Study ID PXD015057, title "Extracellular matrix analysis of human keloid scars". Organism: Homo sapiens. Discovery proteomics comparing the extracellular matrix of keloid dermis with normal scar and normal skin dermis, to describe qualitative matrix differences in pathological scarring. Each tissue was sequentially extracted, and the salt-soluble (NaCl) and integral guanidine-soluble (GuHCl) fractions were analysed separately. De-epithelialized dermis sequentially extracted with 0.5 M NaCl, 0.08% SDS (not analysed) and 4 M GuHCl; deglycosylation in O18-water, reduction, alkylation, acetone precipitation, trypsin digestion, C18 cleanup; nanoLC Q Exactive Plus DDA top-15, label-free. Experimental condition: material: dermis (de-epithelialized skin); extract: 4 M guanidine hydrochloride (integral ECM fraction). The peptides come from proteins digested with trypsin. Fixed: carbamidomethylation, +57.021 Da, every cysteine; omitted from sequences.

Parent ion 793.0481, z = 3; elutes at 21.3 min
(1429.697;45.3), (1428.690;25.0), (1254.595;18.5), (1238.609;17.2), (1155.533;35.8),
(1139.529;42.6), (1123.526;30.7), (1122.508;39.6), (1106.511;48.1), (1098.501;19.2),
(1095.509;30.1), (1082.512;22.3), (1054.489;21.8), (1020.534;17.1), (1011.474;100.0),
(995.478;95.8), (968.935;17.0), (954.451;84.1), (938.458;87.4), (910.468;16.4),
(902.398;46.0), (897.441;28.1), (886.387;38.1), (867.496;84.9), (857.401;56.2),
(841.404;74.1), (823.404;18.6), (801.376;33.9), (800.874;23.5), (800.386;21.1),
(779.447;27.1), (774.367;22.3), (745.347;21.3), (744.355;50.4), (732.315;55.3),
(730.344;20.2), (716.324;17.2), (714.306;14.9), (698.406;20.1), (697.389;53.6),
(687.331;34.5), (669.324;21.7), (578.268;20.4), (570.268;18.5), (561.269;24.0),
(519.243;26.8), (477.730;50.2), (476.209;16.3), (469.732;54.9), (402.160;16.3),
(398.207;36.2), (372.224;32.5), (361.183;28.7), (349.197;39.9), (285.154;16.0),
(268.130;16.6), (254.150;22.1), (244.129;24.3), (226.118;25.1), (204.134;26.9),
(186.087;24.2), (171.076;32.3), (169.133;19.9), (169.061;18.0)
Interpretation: not identified
Neutral mass: 2376.122 Da